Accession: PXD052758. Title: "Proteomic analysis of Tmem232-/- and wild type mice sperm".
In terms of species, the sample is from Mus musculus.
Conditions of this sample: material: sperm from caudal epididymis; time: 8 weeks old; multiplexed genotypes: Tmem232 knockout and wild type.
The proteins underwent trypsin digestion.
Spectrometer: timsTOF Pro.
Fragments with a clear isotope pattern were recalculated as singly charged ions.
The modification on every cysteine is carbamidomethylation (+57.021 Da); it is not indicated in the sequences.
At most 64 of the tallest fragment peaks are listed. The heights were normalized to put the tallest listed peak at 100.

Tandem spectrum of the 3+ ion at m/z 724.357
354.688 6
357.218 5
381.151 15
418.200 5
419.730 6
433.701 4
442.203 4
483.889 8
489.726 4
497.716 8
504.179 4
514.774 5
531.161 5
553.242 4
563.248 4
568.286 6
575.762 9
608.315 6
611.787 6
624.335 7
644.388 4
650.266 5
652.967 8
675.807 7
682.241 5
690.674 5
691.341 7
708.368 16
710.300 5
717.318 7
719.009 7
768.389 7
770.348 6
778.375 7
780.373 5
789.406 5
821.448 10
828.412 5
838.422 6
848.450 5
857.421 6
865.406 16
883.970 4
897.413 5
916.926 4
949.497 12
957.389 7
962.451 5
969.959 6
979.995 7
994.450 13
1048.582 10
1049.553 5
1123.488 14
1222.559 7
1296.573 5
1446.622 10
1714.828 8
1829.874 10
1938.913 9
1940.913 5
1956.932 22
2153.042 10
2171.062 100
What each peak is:
| m/z | ion |
|---|---|
| 2171.062 | precursor |
| 1956.932 | y16 |
| 708.368 | b6 |
| 865.406 | y7 |
| 381.151 | internal-QDH |
| 1123.488 | y9 |
| 994.450 | y8 |
| 949.497 | b8 |
| 821.448 | b7 |
| 1048.582 | b9 |
| 1938.913 | y16-18 |
| 1222.559 | y10 |
| 778.375 | y6 |
| 675.807 | y11^2 |
| 691.341 | b6-17 |
| 857.421 | y14^2 |
| 611.787 | y10^2 |
| 969.959 | y16-18^2 |
| 354.688 | b6^2 |
| 690.674 | y17^3 |
| 780.373 | y13-17^2 |
| 553.242 | y9-18^2 |
| 504.179 | internal-DQME |
Match: TIQDHLLQVEESKDQMEK
Match probability: 99%
Calculated monoisotopic mass: 2170.0576 Da
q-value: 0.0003
Protein: Nucleoprotein TPR (Tpr, F6ZDS4)
Protein's organism: Mus musculus
Order taken from the database: Q3-D4, H5-L6, K13-K18